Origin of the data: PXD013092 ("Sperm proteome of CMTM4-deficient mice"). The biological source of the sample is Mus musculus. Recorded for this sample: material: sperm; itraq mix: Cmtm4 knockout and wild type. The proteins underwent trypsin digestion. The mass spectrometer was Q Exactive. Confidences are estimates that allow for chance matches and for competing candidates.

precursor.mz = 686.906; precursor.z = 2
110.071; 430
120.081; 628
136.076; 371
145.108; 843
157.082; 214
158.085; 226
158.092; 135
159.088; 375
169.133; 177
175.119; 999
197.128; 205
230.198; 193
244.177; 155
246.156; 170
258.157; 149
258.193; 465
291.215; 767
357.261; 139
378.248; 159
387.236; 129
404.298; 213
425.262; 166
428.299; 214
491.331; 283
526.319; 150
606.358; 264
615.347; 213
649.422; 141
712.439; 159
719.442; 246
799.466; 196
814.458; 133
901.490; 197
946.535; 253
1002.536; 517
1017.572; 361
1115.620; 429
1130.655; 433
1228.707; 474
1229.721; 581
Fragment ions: 175.12 [y1], 145.11 [cleaved tag], 120.08 [imm F], 1002.54 [y8], 258.19 [b1], 110.07 [imm H], 1115.62 [y9], 901.49 [y7], 230.20 [a1], 425.26 [y3], 158.09 [y1-NH3], 814.46 [y6]
Rank 1: [iTRAQ4plex]-LITSFLELHR [secure]
Theoretical neutral mass: 1371.7996 Da
Explained intensity: 41%
Cleavages seen: 6 of 9
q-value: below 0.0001
Protein: Cytochrome b-245 chaperone 1 (Cybc1, Q3TYS2)
Protein positions: 156-165
Precursor neutral mass: 1371.797 Da